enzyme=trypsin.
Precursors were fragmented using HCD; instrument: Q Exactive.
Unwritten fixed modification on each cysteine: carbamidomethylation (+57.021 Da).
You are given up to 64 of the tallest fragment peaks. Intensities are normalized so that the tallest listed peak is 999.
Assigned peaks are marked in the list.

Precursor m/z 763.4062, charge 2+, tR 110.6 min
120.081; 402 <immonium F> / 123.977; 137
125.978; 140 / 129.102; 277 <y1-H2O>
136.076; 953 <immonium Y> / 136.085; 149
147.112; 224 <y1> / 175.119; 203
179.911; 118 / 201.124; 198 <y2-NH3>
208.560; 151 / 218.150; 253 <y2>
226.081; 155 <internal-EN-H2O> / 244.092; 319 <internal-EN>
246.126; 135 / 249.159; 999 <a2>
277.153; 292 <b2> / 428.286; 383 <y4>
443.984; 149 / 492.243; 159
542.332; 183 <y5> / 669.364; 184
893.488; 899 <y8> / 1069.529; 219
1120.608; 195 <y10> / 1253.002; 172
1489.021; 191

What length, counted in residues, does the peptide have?
The peptide has 13 residues.

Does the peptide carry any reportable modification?
No, nothing to report.

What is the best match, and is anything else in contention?
YIENIGFFNPLAK - 0.99

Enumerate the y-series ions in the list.
y1, y2, y4, y5, y8 and y10.

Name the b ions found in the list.
b2.

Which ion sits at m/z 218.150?
m/z 218.150 represents y2, namely the last 2 residues (AK), charge 1+.